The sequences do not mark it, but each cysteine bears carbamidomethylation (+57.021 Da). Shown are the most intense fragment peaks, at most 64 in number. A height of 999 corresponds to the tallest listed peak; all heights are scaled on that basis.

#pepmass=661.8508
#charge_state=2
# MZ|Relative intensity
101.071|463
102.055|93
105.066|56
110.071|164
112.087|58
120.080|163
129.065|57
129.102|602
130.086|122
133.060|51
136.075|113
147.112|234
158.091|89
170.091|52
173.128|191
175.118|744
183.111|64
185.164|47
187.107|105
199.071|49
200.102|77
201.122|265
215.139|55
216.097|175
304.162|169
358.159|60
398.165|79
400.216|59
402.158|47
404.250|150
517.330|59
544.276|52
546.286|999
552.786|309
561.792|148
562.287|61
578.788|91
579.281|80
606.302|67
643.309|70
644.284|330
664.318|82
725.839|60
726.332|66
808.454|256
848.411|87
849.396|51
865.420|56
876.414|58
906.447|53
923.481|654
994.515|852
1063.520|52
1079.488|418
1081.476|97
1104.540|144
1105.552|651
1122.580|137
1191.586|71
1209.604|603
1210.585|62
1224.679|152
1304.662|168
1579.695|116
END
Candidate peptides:
- LSQADGSFLKEK - very strong, 99%
Modifications: none
Precursor mass error: -0.6 ppm
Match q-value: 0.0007
Protein match: Utrophin (UTRN, P46939)
Position in protein: 2046-2057
Stretches of unproven order: G6-F8, K10-E11
Assignments: imm Q (101.071), imm E (102.055), imm F (120.080), y1-H2O (129.102), y1-NH3 (130.086), y1 (147.112), a2 (173.128), b2-H2O (183.111), internal QA (200.102), b2 (201.122), internal SQ (216.097), b4 (400.216), internal SQAD (402.158), y3 (404.250), y4 (517.330), y10-H2O++ (552.786), y10++ (561.792), y7 (808.454), y8-NH3 (906.447), y8 (923.481), y9 (994.515), y10-NH3 (1105.552), y10 (1122.580), y11-H2O (1191.586), y11 (1209.604)

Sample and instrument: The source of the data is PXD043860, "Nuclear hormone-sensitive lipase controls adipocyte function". Species: Homo sapiens. Protein digestion was performed with trypsin. The peptides were measured on Q Exactive. The software merged each recognised isotope cluster into one peak at charge 1.